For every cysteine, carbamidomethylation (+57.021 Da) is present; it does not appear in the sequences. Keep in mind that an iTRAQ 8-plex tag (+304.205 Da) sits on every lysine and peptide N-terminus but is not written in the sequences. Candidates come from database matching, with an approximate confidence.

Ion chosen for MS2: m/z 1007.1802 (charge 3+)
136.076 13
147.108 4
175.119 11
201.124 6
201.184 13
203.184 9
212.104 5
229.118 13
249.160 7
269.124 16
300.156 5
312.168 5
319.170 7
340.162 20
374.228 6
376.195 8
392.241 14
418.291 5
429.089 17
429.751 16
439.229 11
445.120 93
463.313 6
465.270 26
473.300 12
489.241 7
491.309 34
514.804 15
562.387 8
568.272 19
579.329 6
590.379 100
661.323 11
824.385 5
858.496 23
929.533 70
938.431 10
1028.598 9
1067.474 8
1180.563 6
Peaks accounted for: 175.119 y1 +R; 319.170 y3 +GS; 392.241 b1 +S; 491.309 b2 +V; 590.379 b3 +V; 858.496 b7; 929.533 b8 +A; 1028.598 b9 +V; 489.241 y5-CH4SO; 661.323 y7-CH4SO; 824.385 y8-CH4SO; 938.431 y9-CH4SO; 1067.474 y10-CH4SO; 1180.563 y11-CH4SO; 473.300 b2-H2O; 463.313 a2; 562.387 a3; 201.124 internal LS; 212.104 internal PGG; 229.118 internal VE; 269.124 internal PGGG; 300.156 internal AVE; 340.162 internal PGGGA; 439.229 internal PGGGAV; 136.076 imm(Y)
Possible identities:
1) SVVPGGGAVEAALSIYLENYATSM(+15.99)GSR (confidence 0.90)
PTMs: oxidation on M24
Formula: C124[13C]7H211N34[15N]O44S
Share of listed intensity explained: 63%
Residues the ladder does not order: P4-G7, E10-M24, G25-S26

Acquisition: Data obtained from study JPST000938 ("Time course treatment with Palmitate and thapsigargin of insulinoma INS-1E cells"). organism=Rattus rattus. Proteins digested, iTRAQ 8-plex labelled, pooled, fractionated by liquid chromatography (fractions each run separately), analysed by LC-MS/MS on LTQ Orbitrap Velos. The sample: material: INS-1E insulinoma cells; strain: INS-1E. Enzymatic digestion was performed using trypsin. How were the spectra acquired? On LTQ Orbitrap Velos, using HCD.